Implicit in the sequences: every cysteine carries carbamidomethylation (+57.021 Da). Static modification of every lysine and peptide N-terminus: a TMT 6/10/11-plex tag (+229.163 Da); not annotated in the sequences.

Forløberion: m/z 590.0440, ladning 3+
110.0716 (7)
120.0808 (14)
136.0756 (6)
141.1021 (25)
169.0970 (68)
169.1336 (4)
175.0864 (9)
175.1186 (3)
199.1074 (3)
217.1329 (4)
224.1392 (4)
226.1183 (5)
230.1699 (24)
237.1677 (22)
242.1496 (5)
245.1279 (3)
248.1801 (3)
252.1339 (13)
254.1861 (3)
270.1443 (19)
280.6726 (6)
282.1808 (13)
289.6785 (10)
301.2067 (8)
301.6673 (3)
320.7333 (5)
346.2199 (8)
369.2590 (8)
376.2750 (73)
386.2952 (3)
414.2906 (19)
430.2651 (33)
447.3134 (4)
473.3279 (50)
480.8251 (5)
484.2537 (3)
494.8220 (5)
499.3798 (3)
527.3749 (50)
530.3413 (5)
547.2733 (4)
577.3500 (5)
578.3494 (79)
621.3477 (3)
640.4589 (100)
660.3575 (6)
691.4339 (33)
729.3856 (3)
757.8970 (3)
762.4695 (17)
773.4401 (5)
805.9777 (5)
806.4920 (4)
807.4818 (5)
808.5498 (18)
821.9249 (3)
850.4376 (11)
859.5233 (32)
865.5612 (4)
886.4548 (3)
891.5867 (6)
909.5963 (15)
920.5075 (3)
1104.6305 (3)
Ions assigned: 141.1021 [internal PA-CO], 169.0970 [internal PA], 199.1074 [internal TP], 230.1699 [tag ion], 252.1339 [internal PAT-H2O], 270.1443 [internal PAT], 282.1808 [internal LPA], 289.6785 [y2^2], 301.2067 [b1], 346.2199 [y3^2], 376.2750 [y1], 386.2952 [a2], 414.2906 [b2], 430.2651 [y5^2], 484.2537 [internal PAIW[Oxidation]], 499.3798 [a3], 527.3749 [b3], 578.3494 [y2], 640.4589 [b4], 691.4339 [y3], 762.4695 [y4], 808.5498 [b6], 859.5233 [y5], 891.5867 [b7-H2O], 909.5963 [b7]
Ranked matches: {"AIILPATPAIW[Oxidation]K": "90%"}
Modifications: oxidation on W11; Theoretical neutral mass: 1767.1064 Da; From protein: 3-isopropylmalate dehydratase large subunit (leuC, A0A6P1ZH56); Protein's organism: Oceanidesulfovibrio marinus; Order taken from the database: P5-A6

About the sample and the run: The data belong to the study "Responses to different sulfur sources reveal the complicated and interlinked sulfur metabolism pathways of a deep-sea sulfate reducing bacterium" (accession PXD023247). Material from Oceanidesulfovibrio marinus was analysed. Experimental condition: run type: fraction series; strain: CS1; material: cells. Proteolytic enzyme: trypsin. Instrument: Q Exactive Plus; fragmentation: HCD.